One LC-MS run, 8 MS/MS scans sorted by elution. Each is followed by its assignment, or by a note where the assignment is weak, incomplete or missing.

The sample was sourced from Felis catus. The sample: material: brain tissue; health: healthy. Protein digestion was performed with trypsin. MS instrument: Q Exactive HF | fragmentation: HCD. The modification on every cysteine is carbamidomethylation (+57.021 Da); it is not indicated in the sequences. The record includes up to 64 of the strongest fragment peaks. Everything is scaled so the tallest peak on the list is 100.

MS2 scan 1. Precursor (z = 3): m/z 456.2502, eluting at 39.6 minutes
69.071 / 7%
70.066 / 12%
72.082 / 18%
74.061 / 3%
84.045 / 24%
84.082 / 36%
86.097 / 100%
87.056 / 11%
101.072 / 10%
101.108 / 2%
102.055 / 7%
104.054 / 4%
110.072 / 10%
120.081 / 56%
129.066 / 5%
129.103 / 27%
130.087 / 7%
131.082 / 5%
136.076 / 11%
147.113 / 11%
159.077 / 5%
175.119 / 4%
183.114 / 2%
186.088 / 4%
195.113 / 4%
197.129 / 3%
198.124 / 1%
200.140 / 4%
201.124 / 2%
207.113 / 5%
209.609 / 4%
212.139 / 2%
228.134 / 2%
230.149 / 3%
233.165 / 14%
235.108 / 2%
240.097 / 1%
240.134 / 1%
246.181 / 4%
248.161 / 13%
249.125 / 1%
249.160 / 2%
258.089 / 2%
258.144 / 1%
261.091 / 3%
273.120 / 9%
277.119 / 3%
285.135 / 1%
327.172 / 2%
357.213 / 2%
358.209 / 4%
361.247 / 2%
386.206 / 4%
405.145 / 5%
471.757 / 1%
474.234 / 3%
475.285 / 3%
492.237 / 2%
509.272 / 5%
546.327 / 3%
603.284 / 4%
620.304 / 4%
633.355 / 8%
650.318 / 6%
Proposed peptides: {"TVGQLYKESLTK": "65%"}
Assigned peaks: 147.113 [y(1)] | 74.061 [y(1)++] | 248.161 [y(2)] | 361.247 [y(3)] | 633.355 [y(11)++] | 201.124 [b(2)] | 258.144 [b(3)] | 386.206 [b(4)] | 129.103 [y(1)-H2O] | 130.087 [y(1)-NH3] | 183.114 [b(2)-H2O] | 240.134 [b(3)-H2O] | 230.149 [a(3)] | 358.209 [a(4)] | 72.082 [V immonium] | 84.045 [E-H2O immonium] | 84.082 [K-NH3 immonium] | 86.097 [L/I immonium] | 101.072 [Q immonium] | 101.108 [K immonium] | 102.055 [E immonium] | 136.076 [Y immonium]

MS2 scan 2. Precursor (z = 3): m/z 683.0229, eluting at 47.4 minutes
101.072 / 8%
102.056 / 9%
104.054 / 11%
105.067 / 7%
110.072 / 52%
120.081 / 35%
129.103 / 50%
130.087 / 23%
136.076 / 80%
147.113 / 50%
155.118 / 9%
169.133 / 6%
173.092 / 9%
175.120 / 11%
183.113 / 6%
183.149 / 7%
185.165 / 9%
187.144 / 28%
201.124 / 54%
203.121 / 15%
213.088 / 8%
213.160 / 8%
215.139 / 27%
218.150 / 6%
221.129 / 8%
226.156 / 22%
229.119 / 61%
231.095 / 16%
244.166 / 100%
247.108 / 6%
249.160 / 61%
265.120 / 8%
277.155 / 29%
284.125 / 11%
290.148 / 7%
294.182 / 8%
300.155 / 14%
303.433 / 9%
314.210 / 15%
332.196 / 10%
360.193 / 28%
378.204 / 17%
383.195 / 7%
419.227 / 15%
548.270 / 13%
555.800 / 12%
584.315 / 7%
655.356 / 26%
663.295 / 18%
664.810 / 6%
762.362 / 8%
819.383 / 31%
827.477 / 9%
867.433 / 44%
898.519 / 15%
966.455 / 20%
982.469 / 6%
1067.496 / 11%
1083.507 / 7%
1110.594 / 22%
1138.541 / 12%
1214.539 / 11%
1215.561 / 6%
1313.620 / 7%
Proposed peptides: {"LYTLVMTDPDAPSRKDPK": "90%"}
Mass error: +0.6 ppm
Intensity explained: 44%
Protein match: Phosphatidylethanolamine-binding protein 1 (PEBP1, A0ABI7Z938)
Assigned peaks: 147.113 [y(1)] | 244.166 [y(2)] | 827.477 [y(7)] | 898.519 [y(8)] | 1110.594 [y(10)] | 555.800 [y(10)++] | 277.155 [b(2)] | 378.204 [b(3)] | 129.103 [y(1)-H2O] | 130.087 [y(1)-NH3] | 226.156 [y(2)-H2O] | 360.193 [b(3)-H2O] | 249.160 [a(2)] | 284.125 [internal PDA] | 314.210 [internal TLV] | 584.315 [internal PSRKD] | 104.054 [M immonium] | 136.076 [Y immonium]

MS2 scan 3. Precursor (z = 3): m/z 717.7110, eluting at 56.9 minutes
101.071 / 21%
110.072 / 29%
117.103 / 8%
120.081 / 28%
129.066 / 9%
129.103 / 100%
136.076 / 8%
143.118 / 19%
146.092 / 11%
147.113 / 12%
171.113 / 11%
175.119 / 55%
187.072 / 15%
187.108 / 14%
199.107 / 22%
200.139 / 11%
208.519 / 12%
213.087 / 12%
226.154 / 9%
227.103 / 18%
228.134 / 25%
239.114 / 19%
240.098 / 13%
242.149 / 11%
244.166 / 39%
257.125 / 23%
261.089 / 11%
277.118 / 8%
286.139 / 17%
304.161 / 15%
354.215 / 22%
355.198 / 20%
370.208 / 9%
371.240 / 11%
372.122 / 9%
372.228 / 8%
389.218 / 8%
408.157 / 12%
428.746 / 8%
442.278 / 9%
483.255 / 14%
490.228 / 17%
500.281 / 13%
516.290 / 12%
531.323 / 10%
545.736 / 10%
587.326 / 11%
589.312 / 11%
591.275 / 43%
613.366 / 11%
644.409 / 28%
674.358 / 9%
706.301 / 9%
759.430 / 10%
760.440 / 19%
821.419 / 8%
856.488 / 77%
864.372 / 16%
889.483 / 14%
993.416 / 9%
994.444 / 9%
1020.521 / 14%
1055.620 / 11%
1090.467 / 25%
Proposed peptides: {"QQIHVEM[Oxidation]DVAKPDLTAALR": "90%"}
Mass error: -2.0 ppm
Intensity explained: 29%
Protein match: Glial fibrillary acidic protein (GFAP, A0ABI7WV05)
Assigned peaks: 175.119 [y(1)] | 531.323 [y(5)] | 644.409 [y(6)] | 759.430 [y(7)] | 856.488 [y(8)] | 428.746 [y(8)++] | 1055.620 [y(10)] | 257.125 [b(2)] | 370.208 [b(3)] | 239.114 [b(2)-H2O] | 240.098 [b(2)-NH3] | 589.312 [b(5)-NH3] | 101.071 [a(1)] | 110.072 [H immonium]
Probably mixed in: ADVQMEFIQQPK (2+, m/z 717.36): 147.113 [y(1)] | 187.072 [b(2)] | 244.166 [y(2)] | 286.139 [b(3)] | 500.281 [y(4)] | 613.366 [y(5)] | 760.440 [y(6)] | 889.483 [y(7)] | 1020.521 [y(8)]

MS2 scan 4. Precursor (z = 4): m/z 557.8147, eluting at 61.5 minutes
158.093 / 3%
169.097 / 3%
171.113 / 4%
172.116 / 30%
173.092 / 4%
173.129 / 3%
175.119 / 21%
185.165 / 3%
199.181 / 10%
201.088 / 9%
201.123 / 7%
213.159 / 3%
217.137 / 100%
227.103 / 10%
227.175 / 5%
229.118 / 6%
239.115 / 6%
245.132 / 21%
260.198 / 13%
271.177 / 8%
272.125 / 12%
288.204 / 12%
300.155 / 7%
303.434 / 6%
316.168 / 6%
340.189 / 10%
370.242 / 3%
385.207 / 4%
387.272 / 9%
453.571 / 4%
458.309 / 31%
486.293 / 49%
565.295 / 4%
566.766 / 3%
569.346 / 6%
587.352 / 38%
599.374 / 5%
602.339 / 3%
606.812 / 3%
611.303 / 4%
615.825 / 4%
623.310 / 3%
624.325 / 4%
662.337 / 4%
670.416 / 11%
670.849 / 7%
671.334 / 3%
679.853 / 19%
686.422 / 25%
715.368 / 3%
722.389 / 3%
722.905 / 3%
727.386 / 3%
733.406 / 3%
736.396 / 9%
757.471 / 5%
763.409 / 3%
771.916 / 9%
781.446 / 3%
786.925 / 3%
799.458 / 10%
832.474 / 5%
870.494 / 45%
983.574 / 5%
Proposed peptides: {"LLTHHKDHFTQLAVEAVLR": "99%"}
Mass error: +3.2 ppm
Intensity explained: 37%
Protein match: T-complex protein 1 subunit beta (CCT2, A0ABI7WXP9)
Assigned peaks: 175.119 [y(1)] | 288.204 [y(2)] | 387.272 [y(3)] | 458.309 [y(4)] | 587.352 [y(5)] | 686.422 [y(6)] | 227.175 [b(2)] | 602.339 [b(5)] | 565.295 [b(9)++] | 615.825 [b(10)++] | 679.853 [b(11)++] | 453.571 [b(11)+++] | 736.396 [b(12)++] | 771.916 [b(13)++] | 158.093 [y(1)-NH3] | 271.177 [y(2)-NH3] | 370.242 [y(3)-NH3] | 569.346 [y(5)-H2O] | 606.812 [b(10)-H2O++] | 670.849 [b(11)-H2O++] | 671.334 [b(11)-NH3++] | 727.386 [b(12)-H2O++] | 763.409 [b(13)-NH3++] | 199.181 [a(2)] | 300.155 [internal AVE]

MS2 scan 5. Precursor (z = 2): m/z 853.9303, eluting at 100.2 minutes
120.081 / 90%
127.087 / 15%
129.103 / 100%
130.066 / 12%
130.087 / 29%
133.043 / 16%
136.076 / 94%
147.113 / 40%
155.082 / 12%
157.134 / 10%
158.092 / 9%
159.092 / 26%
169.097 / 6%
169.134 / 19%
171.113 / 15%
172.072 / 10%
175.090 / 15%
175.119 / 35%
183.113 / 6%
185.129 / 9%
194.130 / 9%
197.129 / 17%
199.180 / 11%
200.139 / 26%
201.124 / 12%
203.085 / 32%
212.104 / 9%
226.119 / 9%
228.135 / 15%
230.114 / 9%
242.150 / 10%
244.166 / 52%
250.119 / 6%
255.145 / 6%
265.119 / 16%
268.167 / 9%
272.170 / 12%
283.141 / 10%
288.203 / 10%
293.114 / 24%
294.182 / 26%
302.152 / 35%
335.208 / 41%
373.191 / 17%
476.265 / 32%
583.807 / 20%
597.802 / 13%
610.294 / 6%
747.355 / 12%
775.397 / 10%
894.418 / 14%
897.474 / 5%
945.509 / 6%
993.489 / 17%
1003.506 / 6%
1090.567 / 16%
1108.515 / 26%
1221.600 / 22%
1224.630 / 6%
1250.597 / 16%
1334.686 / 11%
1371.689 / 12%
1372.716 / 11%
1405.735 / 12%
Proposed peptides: {"NLTQCSWLLDGFPR": "90%"}
Mass error: +12.5 ppm
Intensity explained: 26%
Protein match: GTP:AMP phosphotransferase AK3, mitochondrial (AK3, A0ABI7WSE2)
Assigned peaks: 175.119 [y(1)] | 272.170 [y(2)] | 476.265 [y(4)] | 1090.567 [y(9)] | 1250.597 [y(10)] | 228.135 [b(2)] | 158.092 [y(1)-NH3] | 255.145 [y(2)-NH3] | 200.139 [a(2)] | 302.152 [internal GFP] | 120.081 [F immonium] | 133.043 [C(cam) immonium] | 159.092 [W immonium]

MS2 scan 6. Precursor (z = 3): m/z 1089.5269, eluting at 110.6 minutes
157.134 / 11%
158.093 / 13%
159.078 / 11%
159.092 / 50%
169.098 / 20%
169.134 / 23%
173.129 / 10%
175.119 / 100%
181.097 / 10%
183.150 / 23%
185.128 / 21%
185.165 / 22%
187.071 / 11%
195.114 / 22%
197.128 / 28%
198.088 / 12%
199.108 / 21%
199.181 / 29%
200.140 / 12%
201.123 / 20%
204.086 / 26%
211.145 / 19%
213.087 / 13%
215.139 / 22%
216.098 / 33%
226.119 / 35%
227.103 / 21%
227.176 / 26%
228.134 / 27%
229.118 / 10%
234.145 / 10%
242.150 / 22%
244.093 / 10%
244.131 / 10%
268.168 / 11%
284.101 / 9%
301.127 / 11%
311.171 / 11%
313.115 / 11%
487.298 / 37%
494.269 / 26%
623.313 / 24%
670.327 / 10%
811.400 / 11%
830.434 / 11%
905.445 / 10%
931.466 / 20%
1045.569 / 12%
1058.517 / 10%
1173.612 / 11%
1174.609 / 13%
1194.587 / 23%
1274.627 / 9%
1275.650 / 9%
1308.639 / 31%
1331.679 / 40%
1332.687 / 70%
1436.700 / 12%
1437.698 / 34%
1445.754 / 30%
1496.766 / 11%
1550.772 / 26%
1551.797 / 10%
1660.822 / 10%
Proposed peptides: {"KSQELQSQLSQCNNALENSEELLEFATR": "90%"}
Mass error: +2.1 ppm
Intensity explained: 23%
Protein match: Fibronectin type III and SPRY domain containing 1 like (FSD1L, A0ABI7WT30)
Assigned peaks: 175.119 [y(1)] | 494.269 [y(4)] | 623.313 [y(5)] | 1194.587 [y(10)] | 1308.639 [y(11)] | 1437.698 [y(12)] | 1550.772 [y(13)] | 811.400 [y(14)++] | 158.093 [y(1)-NH3] | 199.108 [b(2)-NH3]

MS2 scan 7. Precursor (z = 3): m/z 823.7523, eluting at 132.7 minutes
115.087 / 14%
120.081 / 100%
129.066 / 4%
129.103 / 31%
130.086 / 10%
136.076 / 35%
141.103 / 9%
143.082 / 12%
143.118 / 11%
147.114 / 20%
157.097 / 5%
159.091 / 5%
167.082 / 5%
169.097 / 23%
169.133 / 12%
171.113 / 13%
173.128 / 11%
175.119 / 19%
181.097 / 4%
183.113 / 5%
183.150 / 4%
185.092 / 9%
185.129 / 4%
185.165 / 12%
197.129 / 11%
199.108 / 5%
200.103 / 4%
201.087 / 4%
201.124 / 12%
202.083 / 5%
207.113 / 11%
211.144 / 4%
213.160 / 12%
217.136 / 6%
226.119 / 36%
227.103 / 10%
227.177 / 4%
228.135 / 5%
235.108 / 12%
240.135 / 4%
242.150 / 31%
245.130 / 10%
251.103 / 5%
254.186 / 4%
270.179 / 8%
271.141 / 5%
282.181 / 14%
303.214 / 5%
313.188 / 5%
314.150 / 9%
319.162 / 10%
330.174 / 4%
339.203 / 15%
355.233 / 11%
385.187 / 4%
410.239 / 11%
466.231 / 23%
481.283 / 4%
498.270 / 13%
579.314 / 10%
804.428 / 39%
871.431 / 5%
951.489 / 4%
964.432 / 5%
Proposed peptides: {"ISFPAIQAAPSFSNSFPQIFGDK": "90%"}
Mass error: -1.0 ppm
Intensity explained: 44%
Protein match: Tryptophan--tRNA ligase, cytoplasmic (WARS1, A0ABI7XNA1)
Assigned peaks: 147.114 [y(1)] | 319.162 [y(3)] | 466.231 [y(4)] | 579.314 [y(5)] | 804.428 [y(7)] | 951.489 [y(8)] | 201.124 [b(2)] | 129.103 [y(1)-H2O] | 130.086 [y(1)-NH3] | 183.113 [b(2)-H2O] | 498.270 [b(5)-H2O] | 173.128 [a(2)] | 240.135 [internal AAP] | 271.141 [internal QAA] | 282.181 [internal PAI] | 313.188 [internal AIQ] | 339.203 [internal PQI] | 410.239 [internal PAIQ] | 120.081 [F immonium]

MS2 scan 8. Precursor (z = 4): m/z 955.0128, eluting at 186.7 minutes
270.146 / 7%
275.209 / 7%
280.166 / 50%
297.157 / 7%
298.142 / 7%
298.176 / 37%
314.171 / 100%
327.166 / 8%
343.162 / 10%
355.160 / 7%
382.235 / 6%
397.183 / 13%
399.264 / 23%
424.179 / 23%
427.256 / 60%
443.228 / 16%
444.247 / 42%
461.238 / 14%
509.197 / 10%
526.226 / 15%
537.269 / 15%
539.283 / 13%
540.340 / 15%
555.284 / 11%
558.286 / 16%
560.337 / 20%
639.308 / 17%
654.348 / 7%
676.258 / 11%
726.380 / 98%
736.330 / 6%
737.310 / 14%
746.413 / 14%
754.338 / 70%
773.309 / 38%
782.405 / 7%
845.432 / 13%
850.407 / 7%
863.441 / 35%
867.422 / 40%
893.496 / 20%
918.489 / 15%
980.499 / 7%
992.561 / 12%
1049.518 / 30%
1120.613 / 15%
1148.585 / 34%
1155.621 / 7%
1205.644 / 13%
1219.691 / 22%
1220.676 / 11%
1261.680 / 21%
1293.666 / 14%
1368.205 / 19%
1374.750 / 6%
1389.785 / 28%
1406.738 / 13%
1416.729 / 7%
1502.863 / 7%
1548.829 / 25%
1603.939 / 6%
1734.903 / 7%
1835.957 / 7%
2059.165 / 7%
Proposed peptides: {"EGSVSIVGAVSPPGGDFSDPVTSATLGIVQVFWGLDKK": "90%"}
Mass error: +15.7 ppm
Intensity explained: 15%
Protein match: V-type proton ATPase catalytic subunit A (ATP6V1A, A0ABI7XGE4)
Assigned peaks: 275.209 [y(2)] | 560.337 [y(5)] | 746.413 [y(6)] | 893.496 [y(7)] | 992.561 [y(8)] | 1120.613 [y(9)] | 1219.691 [y(10)] | 1389.785 [y(12)] | 1502.863 [y(13)] | 1603.939 [y(14)] | 2059.165 [y(19)] | 1835.957 [b(37)++] | 355.160 [b(4)-H2O] | 555.284 [b(6)-H2O] | 654.348 [b(7)-H2O] | 782.405 [b(9)-H2O]